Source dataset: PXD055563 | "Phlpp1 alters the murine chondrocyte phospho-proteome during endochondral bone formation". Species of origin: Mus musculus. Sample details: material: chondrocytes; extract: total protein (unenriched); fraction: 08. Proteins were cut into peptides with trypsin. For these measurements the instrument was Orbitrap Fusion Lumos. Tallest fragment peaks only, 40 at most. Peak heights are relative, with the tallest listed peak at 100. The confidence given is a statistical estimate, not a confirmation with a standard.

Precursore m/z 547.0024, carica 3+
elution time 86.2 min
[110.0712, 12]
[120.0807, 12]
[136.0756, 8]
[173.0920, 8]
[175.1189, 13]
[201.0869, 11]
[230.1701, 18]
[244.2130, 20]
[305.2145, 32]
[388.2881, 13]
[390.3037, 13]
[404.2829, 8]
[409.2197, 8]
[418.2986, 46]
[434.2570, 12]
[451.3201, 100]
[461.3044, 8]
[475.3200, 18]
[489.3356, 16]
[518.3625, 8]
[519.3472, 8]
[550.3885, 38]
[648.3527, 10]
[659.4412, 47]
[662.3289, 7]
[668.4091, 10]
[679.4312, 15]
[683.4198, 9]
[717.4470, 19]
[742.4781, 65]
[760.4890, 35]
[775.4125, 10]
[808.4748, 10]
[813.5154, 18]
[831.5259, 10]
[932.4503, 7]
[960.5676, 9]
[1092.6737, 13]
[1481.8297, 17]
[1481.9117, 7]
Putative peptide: [+304.2071]-LGALTAEEVK[+304.2071], 0.99
Modifications: a TMTpro tag on the N-terminus and a TMTpro tag on K10
Matched intensity: 64%
Cleavages seen: 8 of 9
Protein's organism: Mus musculus
Labelled peaks: internal TA at 173.09, internal AE at 201.09, cleaved tag at 305.21, a_1 at 390.30, b_1 at 418.30, y_1 at 451.32, b_2 at 475.32, a_3 at 518.36, y_2 at 550.39, b_4 at 659.44, y_3 at 679.43, b_5-H2O at 742.48, b_5 at 760.49, y_4 at 808.47, b_6-H2O at 813.52, b_6 at 831.53, b_7 at 960.57